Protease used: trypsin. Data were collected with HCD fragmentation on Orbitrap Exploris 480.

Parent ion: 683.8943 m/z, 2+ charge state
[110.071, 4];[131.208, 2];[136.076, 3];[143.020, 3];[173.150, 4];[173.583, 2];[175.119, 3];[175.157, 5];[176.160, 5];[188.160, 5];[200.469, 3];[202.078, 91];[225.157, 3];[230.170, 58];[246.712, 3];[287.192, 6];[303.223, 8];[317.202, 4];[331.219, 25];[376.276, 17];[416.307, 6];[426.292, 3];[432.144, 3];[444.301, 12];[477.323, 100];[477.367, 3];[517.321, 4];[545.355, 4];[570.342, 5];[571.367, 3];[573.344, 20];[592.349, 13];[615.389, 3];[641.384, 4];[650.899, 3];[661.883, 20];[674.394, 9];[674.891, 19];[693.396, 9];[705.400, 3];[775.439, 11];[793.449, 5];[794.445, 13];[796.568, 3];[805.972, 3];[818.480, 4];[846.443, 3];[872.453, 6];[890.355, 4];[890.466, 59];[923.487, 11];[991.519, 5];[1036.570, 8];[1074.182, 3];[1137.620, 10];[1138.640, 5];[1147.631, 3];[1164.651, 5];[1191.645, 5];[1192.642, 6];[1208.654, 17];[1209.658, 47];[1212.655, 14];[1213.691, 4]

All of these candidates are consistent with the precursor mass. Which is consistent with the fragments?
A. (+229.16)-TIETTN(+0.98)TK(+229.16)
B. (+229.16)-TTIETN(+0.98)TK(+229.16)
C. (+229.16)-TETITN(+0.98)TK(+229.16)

A; (+229.16)-TIETTN(+0.98)TK(+229.16).

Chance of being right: 99%
Ion assignments: 376.276 is y(1); 477.323 is y(2); 592.349 is y(3); 693.396 is y(4); 794.445 is y(5); 923.487 is y(6); 1036.570 is y(7); 331.219 is b(1); 444.301 is b(2); 573.344 is b(3); 674.394 is b(4); 775.439 is b(5); 890.466 is b(6); 991.519 is b(7); 426.292 is b(2)-H2O; 872.453 is b(6)-H2O; 303.223 is a(1); 416.307 is a(2); 674.891 is prec-H2O^2; 230.170 is whole tag